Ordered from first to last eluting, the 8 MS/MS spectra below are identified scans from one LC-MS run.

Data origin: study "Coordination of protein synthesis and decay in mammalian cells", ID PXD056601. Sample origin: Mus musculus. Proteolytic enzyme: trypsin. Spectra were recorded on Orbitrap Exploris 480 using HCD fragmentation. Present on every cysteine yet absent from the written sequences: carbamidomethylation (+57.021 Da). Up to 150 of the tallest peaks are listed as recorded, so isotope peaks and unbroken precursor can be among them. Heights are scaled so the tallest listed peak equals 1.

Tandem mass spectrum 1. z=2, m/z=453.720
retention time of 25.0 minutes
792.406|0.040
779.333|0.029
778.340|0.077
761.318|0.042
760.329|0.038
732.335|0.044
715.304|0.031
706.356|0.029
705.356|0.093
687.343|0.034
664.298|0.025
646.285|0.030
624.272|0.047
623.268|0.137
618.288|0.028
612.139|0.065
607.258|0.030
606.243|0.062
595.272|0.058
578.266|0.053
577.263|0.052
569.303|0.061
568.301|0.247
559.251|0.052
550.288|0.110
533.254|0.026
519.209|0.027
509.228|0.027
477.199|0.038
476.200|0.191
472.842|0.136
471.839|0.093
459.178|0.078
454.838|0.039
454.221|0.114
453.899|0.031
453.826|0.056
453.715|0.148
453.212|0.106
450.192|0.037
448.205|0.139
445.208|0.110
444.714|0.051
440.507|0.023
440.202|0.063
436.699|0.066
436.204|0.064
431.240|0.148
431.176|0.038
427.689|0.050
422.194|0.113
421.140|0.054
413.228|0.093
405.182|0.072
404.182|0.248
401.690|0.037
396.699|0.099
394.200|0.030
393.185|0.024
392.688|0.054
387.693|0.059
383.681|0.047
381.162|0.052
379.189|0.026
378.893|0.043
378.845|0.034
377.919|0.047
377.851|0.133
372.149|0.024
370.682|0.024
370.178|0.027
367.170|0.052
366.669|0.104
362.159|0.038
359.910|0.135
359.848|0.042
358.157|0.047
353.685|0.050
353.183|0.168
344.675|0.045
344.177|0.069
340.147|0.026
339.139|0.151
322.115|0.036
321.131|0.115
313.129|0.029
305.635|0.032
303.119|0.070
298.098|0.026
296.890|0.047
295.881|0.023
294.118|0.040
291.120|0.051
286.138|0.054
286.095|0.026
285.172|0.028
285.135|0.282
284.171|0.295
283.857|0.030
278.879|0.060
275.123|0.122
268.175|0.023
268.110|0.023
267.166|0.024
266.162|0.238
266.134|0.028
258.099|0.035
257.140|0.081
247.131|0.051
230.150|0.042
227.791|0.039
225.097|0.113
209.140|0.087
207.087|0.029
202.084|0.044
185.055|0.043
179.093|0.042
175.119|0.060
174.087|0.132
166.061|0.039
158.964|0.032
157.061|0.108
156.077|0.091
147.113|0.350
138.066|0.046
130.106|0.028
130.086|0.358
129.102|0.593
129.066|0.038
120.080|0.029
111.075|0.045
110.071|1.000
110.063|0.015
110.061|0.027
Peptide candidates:
- NSHHFHK 0.99
Elemental formula: C40H55N15O10
Explained intensity: 60%
Assigned peaks:
147.113 y1
284.171 y2
431.240 y3
568.301 y4
705.356 y5
353.183 y5++
396.699 y6++
202.084 b2
339.139 b3
476.200 b4
623.268 b5
760.329 b6
129.102 y1-H2O
130.086 y1-NH3
266.162 y2-H2O
413.228 y3-H2O
550.288 y4-H2O
387.693 y6-H2O++
185.055 b2-NH3
321.131 b3-H2O
322.115 b3-NH3
459.178 b4-NH3
606.243 b5-NH3
174.087 a2
448.205 a4
595.272 a5
732.335 a6
444.714 prec-H2O++
445.208 prec-NH3++
207.087 int(SH-H2O)
225.097 int(SH)
247.131 int(HH-CO)
257.140 int(HF-CO)
275.123 int(HH)
285.135 int(HF)
362.159 int(SHH)
422.194 int(HHF)
509.228 int(SHHF)
559.251 int(HHFH)
110.071 immonium H
120.080 immonium F
111.075 immonium H isotope
130.106 y1-H2O isotope
267.166 y2-H2O isotope
285.172 y2 isotope
286.138 int(HF) isotope
353.685 y5++ isotope
477.199 b4 isotope
569.303 y4 isotope
624.272 b5 isotope
706.356 y5 isotope

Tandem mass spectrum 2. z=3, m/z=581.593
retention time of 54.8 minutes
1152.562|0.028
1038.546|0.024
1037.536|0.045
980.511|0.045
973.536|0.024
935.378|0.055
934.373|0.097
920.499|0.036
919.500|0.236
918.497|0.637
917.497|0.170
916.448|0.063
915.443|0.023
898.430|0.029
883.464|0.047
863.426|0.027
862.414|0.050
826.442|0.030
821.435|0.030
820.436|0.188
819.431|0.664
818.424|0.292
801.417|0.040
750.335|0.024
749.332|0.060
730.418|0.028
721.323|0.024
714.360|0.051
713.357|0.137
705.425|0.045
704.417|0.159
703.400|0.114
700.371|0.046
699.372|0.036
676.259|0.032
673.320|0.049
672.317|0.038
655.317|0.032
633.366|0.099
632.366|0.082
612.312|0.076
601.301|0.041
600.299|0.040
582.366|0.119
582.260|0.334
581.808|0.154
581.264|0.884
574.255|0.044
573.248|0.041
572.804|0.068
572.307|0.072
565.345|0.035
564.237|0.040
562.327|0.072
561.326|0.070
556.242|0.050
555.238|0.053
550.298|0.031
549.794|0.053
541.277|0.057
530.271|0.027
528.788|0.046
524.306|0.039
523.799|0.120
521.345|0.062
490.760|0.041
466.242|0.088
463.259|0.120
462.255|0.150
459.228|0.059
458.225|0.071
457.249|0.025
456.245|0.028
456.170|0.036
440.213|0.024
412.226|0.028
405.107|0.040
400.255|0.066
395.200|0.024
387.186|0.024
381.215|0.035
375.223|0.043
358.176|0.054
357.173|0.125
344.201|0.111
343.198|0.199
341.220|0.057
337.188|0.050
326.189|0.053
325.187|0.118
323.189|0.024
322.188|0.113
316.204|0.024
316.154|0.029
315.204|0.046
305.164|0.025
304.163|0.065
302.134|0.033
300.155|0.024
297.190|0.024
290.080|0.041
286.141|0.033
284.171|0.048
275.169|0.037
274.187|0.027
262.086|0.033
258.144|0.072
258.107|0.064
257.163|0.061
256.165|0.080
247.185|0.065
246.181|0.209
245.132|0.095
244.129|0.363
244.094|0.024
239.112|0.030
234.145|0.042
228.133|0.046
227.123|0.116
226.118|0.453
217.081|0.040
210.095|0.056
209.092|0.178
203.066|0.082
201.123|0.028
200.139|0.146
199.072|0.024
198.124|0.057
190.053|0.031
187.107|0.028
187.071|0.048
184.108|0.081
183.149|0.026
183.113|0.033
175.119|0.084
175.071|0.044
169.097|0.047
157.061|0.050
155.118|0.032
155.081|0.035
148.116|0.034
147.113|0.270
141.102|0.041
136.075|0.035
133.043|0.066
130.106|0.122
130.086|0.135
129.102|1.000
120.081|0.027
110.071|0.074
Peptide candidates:
- SDVCEDGPGLTAEQHK 0.90
Elemental formula: C70H111N21O29S
Explained intensity: 19%
Assigned peaks:
147.113 y1
284.171 y2
412.226 y3
541.277 y4
612.312 y5
713.357 y6
826.442 y7
883.464 y8
980.511 y9
490.760 y9++
1037.536 y10
1152.562 y11
721.323 y13++
203.066 b2
302.134 b3
129.102 y1-H2O
130.086 y1-NH3
395.200 y3-NH3
175.071 a2
110.071 immonium H
133.043 immonium C(cam)
130.106 y1-H2O isotope
148.116 y1 isotope
714.360 y6 isotope
1038.546 y10 isotope
Probably co-isolated: DKVDAAVSEVK (2+), giving b2 244.129, y2 246.181, b3 343.198, y3 375.223, b4 458.225, y4 462.255, y5 561.326, b6 600.299, y7 703.400, y8 818.424, b9 915.443, y9 917.497

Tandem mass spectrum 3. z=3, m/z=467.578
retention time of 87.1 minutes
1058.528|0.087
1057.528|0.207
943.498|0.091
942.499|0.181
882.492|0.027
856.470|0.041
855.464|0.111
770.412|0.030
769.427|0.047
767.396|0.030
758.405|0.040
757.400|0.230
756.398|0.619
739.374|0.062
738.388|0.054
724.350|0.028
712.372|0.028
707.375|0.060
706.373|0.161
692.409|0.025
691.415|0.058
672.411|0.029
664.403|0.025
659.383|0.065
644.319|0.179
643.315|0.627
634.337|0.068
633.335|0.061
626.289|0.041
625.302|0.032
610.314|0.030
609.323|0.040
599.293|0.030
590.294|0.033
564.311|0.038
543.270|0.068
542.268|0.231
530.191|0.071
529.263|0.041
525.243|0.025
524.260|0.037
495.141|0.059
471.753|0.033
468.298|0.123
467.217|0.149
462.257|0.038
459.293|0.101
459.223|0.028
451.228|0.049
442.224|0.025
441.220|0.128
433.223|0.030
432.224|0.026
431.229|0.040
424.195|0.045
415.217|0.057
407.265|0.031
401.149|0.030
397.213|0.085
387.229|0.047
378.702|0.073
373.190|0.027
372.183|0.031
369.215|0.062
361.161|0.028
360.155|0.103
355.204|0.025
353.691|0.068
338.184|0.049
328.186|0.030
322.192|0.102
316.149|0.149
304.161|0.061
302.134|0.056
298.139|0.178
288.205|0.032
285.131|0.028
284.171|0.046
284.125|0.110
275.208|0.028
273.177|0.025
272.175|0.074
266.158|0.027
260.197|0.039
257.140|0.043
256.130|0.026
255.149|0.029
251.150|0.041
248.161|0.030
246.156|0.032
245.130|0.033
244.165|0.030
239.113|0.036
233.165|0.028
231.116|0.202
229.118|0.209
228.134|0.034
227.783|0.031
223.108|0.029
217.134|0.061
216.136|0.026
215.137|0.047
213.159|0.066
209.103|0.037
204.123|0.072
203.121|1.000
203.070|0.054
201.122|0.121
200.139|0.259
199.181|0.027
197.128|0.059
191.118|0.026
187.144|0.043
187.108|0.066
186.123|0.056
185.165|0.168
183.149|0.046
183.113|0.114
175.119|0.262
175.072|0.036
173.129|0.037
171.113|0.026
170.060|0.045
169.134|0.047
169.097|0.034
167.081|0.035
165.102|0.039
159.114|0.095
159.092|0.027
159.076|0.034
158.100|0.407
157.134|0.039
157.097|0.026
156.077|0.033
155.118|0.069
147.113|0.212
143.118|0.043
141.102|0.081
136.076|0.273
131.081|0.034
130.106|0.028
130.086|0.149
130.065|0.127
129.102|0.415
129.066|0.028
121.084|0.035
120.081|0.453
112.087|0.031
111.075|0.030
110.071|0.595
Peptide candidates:
- MVLDSVLTTHER 0.99
Elemental formula: C59H101N17O20S
Explained intensity: 53%
Assigned peaks:
175.119 y1
304.161 y2
441.220 y3
542.268 y4
643.315 y5
756.398 y6
378.702 y6++
855.464 y7
942.499 y8
471.753 y8++
1057.528 y9
529.263 y9++
231.116 b2
459.223 b4
424.195 y3-NH3
524.260 y4-H2O
525.243 y4-NH3
625.302 y5-H2O
626.289 y5-NH3
738.388 y6-H2O
739.374 y6-NH3
203.121 a2
431.229 a4
159.114 int(SV-CO)
169.097 int(SV-H2O)
185.165 int(VL-CO)
187.108 int(SV)
187.144 int(LT-CO)
197.128 int(LT-H2O)
201.122 int(LD-CO)
213.159 int(VL)
215.137 int(LT)
229.118 int(LD)
239.113 int(TH)
284.125 int(DSV-H2O)
298.139 int(LDS-H2O)
302.134 int(DSV)
316.149 int(LDS)
328.186 int(VLD)
415.217 int(VLDS)
110.071 immonium H
112.087 immonium R-NH3
111.075 immonium H isotope
204.123 a2 isotope
285.131 int(DSV-H2O) isotope
442.224 y3 isotope
543.270 y4 isotope
644.319 y5 isotope
757.400 y6 isotope
758.405 y6 2nd isotope
856.470 y7 isotope
943.498 y8 isotope
1058.528 y9 isotope

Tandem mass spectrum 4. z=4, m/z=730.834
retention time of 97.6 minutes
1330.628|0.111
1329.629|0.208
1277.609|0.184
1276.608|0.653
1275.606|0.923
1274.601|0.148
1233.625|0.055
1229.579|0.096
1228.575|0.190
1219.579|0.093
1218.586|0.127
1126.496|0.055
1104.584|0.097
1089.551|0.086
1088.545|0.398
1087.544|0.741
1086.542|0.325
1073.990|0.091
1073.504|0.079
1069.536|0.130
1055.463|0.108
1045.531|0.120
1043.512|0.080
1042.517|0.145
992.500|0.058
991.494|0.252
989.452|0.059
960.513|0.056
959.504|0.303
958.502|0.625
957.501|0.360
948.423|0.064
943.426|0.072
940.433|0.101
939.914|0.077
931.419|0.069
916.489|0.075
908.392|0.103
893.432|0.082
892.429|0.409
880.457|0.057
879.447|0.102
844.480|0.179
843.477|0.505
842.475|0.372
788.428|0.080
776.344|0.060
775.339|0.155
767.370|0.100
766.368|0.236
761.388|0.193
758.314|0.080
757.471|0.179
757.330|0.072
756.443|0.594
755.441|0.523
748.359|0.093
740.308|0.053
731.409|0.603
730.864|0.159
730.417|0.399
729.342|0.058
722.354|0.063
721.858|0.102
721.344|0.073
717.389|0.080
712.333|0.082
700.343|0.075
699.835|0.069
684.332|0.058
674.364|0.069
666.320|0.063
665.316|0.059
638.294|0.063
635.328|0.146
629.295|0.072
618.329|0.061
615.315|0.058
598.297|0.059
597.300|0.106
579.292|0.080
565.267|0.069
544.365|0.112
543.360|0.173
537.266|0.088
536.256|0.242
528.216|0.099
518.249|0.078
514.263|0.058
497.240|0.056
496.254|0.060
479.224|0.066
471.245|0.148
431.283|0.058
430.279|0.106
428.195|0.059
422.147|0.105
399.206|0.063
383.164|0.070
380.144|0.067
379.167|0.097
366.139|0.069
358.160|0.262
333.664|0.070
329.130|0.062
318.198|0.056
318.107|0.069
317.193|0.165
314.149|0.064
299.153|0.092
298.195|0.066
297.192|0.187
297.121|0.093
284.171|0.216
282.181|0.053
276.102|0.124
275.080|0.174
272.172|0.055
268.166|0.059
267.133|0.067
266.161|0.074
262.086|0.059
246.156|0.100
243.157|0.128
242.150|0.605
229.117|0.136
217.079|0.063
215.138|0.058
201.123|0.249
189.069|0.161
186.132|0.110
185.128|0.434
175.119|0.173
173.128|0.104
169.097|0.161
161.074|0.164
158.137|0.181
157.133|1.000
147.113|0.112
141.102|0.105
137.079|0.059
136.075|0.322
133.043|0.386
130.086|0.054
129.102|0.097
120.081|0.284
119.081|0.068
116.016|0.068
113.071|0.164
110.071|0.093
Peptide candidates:
- QGQSITCPAVCNFQTGEYIMVHDHK 0.99
Elemental formula: C124H190N36O40S3
Explained intensity: 21%
Assigned peaks:
147.113 y1
284.171 y2
399.206 y3
536.256 y4
635.328 y5
766.368 y6
879.447 y7
1228.575 y10
1329.629 y11
665.316 y11++
939.914 y15++
989.452 y16++
1073.504 y18++
931.419 y24+++
314.149 b3
514.263 b5
615.315 b6
775.339 b7
943.426 b9
1042.517 b10
129.102 y1-H2O
130.086 y1-NH3
266.161 y2-H2O
518.249 y4-H2O
748.359 y6-H2O
297.121 b3-NH3
383.164 b4-H2O
496.254 b5-H2O
497.240 b5-NH3
597.300 b6-H2O
757.330 b7-H2O
758.314 b7-NH3
110.071 immonium H
120.081 immonium F
133.043 immonium C(cam)
136.075 immonium Y
137.079 immonium Y isotope
767.370 y6 isotope
776.344 b7 isotope
880.457 y7 isotope
1043.512 b10 isotope
1229.579 y10 isotope
1330.628 y11 isotope
Probably co-isolated: DIELVMSQANVSR (2+), giving y1 175.119, b2 229.117, b3 358.160, b4 471.245, y7 761.388, y8 892.429, y9 991.494, y10 1104.584, y11 1233.625

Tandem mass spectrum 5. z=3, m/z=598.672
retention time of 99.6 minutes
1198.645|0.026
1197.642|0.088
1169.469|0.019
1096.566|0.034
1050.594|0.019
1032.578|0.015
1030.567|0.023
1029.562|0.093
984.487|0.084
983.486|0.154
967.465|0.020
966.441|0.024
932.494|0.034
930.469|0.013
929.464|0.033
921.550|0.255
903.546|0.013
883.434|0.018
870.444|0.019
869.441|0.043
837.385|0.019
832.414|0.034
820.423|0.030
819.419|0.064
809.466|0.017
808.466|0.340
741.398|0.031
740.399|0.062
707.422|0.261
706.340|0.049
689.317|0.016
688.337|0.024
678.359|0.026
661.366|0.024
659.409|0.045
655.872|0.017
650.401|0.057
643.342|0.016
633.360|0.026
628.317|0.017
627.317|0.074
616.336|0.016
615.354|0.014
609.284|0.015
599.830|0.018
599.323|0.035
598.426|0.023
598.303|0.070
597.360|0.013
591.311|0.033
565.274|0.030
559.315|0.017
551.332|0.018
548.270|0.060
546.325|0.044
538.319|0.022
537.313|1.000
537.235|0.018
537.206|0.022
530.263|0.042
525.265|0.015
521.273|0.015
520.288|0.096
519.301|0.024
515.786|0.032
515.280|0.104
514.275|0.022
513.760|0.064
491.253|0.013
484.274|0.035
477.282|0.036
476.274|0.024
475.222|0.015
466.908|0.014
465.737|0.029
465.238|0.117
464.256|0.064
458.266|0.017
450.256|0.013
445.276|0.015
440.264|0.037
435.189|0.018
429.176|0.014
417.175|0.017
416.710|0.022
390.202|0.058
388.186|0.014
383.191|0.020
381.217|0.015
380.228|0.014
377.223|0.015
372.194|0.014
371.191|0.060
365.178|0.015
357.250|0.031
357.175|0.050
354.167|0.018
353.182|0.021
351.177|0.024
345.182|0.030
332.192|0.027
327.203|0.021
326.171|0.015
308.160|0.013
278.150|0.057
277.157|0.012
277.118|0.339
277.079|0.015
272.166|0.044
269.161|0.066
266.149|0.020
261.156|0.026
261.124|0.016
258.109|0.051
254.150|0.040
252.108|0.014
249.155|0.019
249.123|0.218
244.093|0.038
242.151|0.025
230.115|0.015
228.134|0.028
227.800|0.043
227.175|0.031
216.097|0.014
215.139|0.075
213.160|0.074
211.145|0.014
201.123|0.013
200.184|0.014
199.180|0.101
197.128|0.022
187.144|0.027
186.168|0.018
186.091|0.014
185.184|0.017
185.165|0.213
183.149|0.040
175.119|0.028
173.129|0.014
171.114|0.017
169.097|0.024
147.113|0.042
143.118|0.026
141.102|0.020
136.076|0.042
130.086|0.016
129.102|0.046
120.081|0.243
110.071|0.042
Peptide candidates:
- ILQELPAPLLDDNSKK 0.90
Elemental formula: C80H136N20O26
Explained intensity: 13%
Assigned peaks:
147.113 y1
476.274 y4
591.311 y5
706.340 y6
819.419 y7
932.494 y8
1029.562 y9
515.280 y9++
1197.642 y11
655.872 y12++
227.175 b2
484.274 b4
129.102 y1-H2O
130.086 y1-NH3
458.266 y4-H2O
688.337 y6-H2O
689.317 y6-NH3
199.180 a2
200.184 a2 isotope
515.786 y9++ isotope
820.423 y7 isotope
1030.567 y9 isotope
1198.645 y11 isotope
Probably co-isolated: VLNELYSVMK (2+), giving b2 213.160, b3 327.203, y3 377.223, y4 464.256, y5 627.317, y6 740.399, y7 869.441, y8 983.486, y9 1096.566

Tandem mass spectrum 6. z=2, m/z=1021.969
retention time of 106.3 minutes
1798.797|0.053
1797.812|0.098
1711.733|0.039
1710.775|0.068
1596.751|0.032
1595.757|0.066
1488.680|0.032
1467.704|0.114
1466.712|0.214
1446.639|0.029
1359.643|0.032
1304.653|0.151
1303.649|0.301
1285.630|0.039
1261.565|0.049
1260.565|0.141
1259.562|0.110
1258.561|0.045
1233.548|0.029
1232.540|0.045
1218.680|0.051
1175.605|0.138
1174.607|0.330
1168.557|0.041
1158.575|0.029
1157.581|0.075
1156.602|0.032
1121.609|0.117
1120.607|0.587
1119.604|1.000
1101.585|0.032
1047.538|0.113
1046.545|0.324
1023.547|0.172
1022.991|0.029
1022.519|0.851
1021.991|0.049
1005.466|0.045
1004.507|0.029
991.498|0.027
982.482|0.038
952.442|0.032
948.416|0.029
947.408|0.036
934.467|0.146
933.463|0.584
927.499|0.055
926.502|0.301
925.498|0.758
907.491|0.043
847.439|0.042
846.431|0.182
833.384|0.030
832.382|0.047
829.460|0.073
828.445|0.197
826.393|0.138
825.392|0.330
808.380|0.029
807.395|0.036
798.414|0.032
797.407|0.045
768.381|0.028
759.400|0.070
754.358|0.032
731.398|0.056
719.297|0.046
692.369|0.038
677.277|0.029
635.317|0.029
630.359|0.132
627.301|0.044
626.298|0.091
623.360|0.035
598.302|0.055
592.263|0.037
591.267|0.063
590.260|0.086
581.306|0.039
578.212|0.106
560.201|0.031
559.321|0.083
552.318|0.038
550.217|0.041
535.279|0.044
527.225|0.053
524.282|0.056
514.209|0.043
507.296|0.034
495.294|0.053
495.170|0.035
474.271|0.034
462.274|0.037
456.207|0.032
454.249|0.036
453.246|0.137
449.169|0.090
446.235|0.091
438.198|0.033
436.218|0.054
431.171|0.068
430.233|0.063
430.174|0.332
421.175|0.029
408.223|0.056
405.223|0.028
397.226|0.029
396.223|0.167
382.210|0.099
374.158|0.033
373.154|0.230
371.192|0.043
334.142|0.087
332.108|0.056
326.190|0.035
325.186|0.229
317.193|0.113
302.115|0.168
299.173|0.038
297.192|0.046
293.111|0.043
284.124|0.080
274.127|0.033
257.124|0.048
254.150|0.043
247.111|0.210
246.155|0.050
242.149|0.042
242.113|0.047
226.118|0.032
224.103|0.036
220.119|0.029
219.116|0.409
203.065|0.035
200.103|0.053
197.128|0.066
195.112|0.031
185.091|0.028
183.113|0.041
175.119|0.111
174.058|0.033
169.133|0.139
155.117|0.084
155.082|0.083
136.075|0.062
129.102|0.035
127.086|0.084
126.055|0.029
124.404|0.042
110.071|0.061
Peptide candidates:
- GPEVDVDVGDIDIECPEGK 0.90
Elemental formula: C85H135N21O35S
Explained intensity: 6%
Assigned peaks:
430.233 y4
590.260 y5
719.297 y6
832.382 y7
947.408 y8
1232.540 y11
1446.639 y13
155.082 b2
284.124 b3
1710.775 b16
129.102 y1-H2O
127.086 a2
591.267 y5 isotope
833.384 y7 isotope
948.416 y8 isotope
1233.548 y11 isotope

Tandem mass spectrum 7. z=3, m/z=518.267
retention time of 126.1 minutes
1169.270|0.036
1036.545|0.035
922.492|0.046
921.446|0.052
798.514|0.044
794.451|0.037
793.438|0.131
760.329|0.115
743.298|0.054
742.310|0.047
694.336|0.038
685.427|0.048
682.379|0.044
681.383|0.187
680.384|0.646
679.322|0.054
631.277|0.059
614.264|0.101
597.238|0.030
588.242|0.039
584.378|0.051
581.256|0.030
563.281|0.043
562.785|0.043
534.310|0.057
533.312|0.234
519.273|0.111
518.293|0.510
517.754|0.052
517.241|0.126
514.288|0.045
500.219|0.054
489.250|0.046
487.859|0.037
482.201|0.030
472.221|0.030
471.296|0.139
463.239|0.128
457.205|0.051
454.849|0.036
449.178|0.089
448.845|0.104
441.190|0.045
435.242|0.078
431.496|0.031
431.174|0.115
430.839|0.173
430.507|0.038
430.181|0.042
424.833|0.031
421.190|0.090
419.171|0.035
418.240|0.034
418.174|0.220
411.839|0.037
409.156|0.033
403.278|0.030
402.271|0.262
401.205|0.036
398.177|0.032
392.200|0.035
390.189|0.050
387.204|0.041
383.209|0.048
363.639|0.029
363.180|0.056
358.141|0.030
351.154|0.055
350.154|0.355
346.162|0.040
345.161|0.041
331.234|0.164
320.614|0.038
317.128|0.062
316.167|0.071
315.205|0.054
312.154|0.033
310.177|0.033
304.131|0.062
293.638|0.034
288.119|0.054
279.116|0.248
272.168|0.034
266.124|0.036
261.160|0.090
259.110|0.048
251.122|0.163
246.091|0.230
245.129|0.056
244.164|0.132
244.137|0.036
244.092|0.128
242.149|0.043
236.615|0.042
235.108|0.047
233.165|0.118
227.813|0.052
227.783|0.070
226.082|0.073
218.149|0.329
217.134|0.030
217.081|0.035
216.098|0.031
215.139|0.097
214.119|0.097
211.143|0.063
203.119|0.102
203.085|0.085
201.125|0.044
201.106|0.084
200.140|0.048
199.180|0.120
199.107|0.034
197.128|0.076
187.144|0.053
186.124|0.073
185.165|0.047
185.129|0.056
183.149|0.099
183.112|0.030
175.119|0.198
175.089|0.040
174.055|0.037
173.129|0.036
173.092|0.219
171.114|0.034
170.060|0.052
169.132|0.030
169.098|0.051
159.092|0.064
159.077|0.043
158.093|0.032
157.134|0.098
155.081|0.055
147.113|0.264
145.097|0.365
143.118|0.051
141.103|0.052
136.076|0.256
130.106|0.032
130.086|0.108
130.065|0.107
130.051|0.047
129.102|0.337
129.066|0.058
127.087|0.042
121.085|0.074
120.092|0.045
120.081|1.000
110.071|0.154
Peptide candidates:
- TAMNVNEIFMAIAK 0.99
Elemental formula: C68H113N17O20S2
Explained intensity: 43%
Assigned peaks:
147.113 y1
218.149 y2
331.234 y3
402.271 y4
533.312 y5
680.384 y6
1036.545 y9
173.092 b2
304.131 b3
418.174 b4
631.277 b6
760.329 b7
129.102 y1-H2O
130.086 y1-NH3
200.140 y2-H2O
201.125 y2-NH3
155.081 b2-H2O
500.219 b5-NH3
614.264 b6-NH3
742.310 b7-H2O
743.298 b7-NH3
145.097 a2
316.167 int(MAI)
317.128 int(AMN)
345.161 int(MNV)
350.154 int(FMA)
387.204 int(MAIA)
392.200 int(IFM)
457.205 int(NVNE)
463.239 int(IFMA)
120.081 immonium F
121.085 immonium F isotope
351.154 int(FMA) isotope
681.383 y6 isotope

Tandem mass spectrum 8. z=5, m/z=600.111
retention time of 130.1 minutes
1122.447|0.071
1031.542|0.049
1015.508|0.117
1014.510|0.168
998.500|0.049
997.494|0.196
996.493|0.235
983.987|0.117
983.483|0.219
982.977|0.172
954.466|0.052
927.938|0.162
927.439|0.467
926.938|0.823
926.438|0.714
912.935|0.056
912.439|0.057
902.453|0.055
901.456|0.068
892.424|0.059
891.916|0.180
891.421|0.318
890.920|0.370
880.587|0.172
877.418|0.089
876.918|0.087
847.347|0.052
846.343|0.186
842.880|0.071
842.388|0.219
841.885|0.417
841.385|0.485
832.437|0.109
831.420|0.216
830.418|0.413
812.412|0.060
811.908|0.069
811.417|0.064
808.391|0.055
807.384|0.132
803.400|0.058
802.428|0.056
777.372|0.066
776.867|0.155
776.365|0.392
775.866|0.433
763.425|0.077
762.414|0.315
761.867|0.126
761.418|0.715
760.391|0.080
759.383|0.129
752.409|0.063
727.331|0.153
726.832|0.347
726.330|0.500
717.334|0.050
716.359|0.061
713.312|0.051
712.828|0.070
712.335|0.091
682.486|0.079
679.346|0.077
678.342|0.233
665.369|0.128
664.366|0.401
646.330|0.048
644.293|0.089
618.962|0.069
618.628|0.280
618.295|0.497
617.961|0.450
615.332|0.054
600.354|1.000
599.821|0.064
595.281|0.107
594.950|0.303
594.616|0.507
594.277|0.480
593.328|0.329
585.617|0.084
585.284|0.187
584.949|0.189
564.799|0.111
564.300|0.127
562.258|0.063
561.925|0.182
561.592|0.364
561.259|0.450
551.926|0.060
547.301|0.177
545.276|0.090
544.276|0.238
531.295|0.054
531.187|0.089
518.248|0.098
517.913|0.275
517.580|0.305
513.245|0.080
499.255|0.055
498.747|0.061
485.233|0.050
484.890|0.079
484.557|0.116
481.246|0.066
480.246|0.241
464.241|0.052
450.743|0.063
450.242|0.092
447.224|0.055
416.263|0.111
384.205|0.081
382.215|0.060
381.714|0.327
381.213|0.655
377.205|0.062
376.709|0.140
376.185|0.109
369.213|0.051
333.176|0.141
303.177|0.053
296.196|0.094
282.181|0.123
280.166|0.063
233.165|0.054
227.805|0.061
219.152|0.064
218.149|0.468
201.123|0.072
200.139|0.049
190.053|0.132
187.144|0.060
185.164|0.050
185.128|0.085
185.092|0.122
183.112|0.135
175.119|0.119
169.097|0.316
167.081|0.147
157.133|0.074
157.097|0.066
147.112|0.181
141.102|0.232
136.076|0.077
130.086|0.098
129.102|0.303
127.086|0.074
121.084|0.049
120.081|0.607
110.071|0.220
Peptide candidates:
- DDLKGDLSGHFEHVMVALVTAPALFDAK 0.99
Elemental formula: C135H210N34O41S
Explained intensity: 68%
Assigned peaks:
147.112 y1
218.149 y2
333.176 y3
480.246 y4
593.328 y5
664.366 y6
761.418 y7
381.213 y7++
644.293 b6
726.330 b13++
484.557 b13+++
775.866 b14++
517.580 b14+++
841.385 b15++
561.259 b15+++
890.920 b16++
594.277 b16+++
926.438 b17++
617.961 b17+++
982.977 b18++
129.102 y1-H2O
130.086 y1-NH3
200.139 y2-H2O
201.123 y2-NH3
141.102 int(AP-CO)
157.133 int(AL-CO)
169.097 int(AP)
185.128 int(AL)
282.181 int(PAL)
369.213 int(VTAP)
376.185 int(LFD)
447.224 int(ALFD)
513.245 int(FEHV)
544.276 int(PALFD)
110.071 immonium H
120.081 immonium F
121.084 immonium F isotope
219.152 y2 isotope
381.714 y7++ isotope
382.215 y7++ 2nd isotope
481.246 y4 isotope
484.890 b13+++ isotope
517.913 b14+++ isotope
518.248 b14+++ 2nd isotope
545.276 int(PALFD) isotope
561.592 b15+++ isotope
561.925 b15+++ 2nd isotope
562.258 b15+++ 3rd isotope
594.616 b16+++ isotope
594.950 b16+++ 2nd isotope
595.281 b16+++ 3rd isotope
618.295 b17+++ isotope
618.628 b17+++ 2nd isotope
618.962 b17+++ 3rd isotope
665.369 y6 isotope
726.832 b13++ isotope
727.331 b13++ 2nd isotope
762.414 y7 isotope
776.365 b14++ isotope
776.867 b14++ 2nd isotope
777.372 b14++ 3rd isotope
841.885 b15++ isotope
842.388 b15++ 2nd isotope
891.421 b16++ isotope
891.916 b16++ 2nd isotope
892.424 b16++ 3rd isotope
926.938 b17++ isotope
927.439 b17++ 2nd isotope
927.938 b17++ 3rd isotope
983.483 b18++ isotope
983.987 b18++ 2nd isotope